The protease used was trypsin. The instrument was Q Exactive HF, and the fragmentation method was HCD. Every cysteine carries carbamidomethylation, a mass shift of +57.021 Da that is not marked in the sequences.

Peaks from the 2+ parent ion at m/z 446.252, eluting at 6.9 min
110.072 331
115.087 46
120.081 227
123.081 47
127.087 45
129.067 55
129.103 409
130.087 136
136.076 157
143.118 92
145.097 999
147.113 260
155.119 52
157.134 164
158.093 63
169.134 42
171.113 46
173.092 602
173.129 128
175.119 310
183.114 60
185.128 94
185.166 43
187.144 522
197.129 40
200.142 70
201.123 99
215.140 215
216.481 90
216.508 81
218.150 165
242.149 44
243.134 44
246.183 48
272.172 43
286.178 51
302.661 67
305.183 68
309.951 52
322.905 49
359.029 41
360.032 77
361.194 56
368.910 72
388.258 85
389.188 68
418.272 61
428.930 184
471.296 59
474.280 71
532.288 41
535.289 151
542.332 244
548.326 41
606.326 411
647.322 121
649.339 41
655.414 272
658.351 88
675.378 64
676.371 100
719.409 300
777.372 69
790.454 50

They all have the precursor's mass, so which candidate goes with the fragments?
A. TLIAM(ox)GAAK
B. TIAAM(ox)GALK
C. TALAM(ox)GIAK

Candidate C.

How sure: firm, 99%
Assignments: y1 = 147.11; y2 = 218.15; y4 = 388.26; y5 = 535.29; y6 = 606.33; y7 = 719.41; y8 = 790.45; b2 = 173.09; b3 = 286.18; y1-H2O = 129.10; y1-NH3 = 130.09; y2-NH3 = 201.12; y5-CH4SO = 471.30; y6-CH4SO = 542.33; y7-CH4SO = 655.41; a2 = 145.10; GIA internal = 242.15; LAM(ox)G internal = 389.19